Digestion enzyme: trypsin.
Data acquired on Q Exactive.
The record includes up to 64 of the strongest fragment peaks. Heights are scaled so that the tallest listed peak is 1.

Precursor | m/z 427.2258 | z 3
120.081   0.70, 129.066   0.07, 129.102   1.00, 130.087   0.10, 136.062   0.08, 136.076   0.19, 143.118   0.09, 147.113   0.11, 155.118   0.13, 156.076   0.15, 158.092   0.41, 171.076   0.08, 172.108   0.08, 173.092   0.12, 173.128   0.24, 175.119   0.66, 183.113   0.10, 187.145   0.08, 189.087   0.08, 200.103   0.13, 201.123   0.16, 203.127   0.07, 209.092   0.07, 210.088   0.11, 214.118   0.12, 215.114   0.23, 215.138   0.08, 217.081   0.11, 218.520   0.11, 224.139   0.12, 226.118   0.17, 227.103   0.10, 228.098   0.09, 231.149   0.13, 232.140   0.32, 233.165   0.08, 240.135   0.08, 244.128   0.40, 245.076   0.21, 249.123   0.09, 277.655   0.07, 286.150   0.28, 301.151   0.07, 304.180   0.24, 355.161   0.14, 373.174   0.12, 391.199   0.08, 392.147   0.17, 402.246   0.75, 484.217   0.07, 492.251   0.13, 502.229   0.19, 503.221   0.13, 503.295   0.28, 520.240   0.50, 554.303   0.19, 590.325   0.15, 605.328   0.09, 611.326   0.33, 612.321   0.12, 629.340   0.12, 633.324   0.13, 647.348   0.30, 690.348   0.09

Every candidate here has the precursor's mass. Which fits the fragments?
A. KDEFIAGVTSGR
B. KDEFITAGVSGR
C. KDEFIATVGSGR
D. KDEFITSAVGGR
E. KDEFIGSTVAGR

The answer is E, KDEFIGSTVAGR. Series b and y, matched ions: 7 for A, 7 for B, 7 for C, 7 for D and 11 for E.

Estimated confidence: high
Peak labels: y4 (402.25) | immonium F (120.08) | y1 (175.12) | b4 (520.24) | y1-NH3 (158.09) | b2 (244.13) | y2 (232.14) | y7 (647.35) | y3-NH3 (286.15) | y5 (503.30) | int. TV-CO (173.13) | y2-NH3 (215.11) | int. DE (245.08) | b4-H2O (502.23) | b2-H2O (226.12) | int. DEF (392.15) | int. TV (201.12) | y6 (590.33) | b3-H2O (355.16) | b5 (633.32) | b3 (373.17) | y7-H2O (629.34) | int. DE-CO (217.08) | int. TV-H2O (183.11) | b2-NH3 (227.10) | b6 (690.35) | a5 (605.33) | int. ST (189.09) | int. ST-H2O (171.08) | int. AG (129.07)